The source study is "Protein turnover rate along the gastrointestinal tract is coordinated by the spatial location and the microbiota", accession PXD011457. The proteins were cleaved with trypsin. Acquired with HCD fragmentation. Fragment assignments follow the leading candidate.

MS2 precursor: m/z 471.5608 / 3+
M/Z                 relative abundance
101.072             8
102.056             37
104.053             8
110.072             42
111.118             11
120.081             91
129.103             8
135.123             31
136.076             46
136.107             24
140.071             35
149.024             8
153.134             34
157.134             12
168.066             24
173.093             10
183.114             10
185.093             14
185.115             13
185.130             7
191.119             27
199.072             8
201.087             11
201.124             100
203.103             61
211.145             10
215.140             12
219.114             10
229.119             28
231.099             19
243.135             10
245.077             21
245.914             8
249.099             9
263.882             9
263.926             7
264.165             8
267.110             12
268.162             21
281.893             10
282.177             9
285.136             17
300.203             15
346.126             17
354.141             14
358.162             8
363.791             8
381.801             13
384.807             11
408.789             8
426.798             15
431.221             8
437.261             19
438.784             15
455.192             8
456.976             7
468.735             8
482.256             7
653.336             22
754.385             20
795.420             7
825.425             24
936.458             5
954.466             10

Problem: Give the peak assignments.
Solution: 153.134 (y1), 300.203 (y2), 437.261 (y3), 653.336 (y5), 754.385 (y6), 825.425 (y7), 954.466 (y8), 231.099 (b2), 346.126 (b3), 135.123 (y1-18), 136.107 (y1-17), 936.458 (y8-18), 468.735 (y8-18^2), 203.103 (a2), 354.141 (internal SEH), 358.162 (internal EDL), 455.192 (internal TSEH), 102.056 (imm E), 110.072 (imm H), 120.081 (imm F)

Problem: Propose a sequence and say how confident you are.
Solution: TEDLEATSEHFK[Label:13C(6)] [99%]